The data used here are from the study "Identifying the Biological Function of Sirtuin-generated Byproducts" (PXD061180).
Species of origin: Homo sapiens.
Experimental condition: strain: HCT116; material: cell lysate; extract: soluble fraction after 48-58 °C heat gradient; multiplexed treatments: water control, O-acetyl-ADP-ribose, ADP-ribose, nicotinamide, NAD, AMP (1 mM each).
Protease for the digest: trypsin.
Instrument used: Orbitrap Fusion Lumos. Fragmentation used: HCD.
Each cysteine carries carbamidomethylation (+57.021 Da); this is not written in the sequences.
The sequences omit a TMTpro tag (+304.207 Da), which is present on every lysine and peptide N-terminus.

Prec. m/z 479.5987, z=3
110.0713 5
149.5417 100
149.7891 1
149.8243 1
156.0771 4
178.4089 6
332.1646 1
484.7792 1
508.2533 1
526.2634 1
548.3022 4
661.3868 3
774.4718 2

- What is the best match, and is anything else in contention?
  1. ENLLHGALEH 99%

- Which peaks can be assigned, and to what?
    156.0771 y1
  526.2634 y5
  332.1646 y6(2+)
  548.3022 b2
  661.3868 b3
  774.4718 b4
  484.7792 b6(2+)
  508.2533 y5-H2O
  110.0713 immonium H

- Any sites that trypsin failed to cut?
  It has none.